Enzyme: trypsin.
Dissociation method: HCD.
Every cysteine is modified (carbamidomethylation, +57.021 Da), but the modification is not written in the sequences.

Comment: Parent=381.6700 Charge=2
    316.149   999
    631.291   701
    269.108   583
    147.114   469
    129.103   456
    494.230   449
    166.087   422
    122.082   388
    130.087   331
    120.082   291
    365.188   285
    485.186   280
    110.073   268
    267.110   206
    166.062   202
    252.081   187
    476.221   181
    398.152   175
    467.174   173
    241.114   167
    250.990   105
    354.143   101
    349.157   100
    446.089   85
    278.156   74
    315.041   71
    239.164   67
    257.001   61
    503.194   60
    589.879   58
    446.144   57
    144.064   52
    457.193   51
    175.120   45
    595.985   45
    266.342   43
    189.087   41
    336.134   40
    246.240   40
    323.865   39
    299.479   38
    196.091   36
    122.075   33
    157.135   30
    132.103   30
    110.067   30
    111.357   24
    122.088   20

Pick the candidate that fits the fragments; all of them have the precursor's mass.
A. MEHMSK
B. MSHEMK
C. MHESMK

Select C (MHESMK). Count the b and y ions that match: 5 for A, 5 for B and 9 for C.

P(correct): 99%
Fragment matches:
  110.073 imm(H)
  129.103 y1-H2O
  130.087 y1-NH3
  147.114 y1
  241.114 a2
  267.110 int HE
  269.108 b2
  278.156 y2
  316.149 y5++
  336.134 int HES-H2O
  354.143 int HES
  365.188 y3
  398.152 b3
  457.193 a4
  467.174 b4-H2O
  476.221 y4-H2O
  485.186 b4
  494.230 y4
  631.291 y5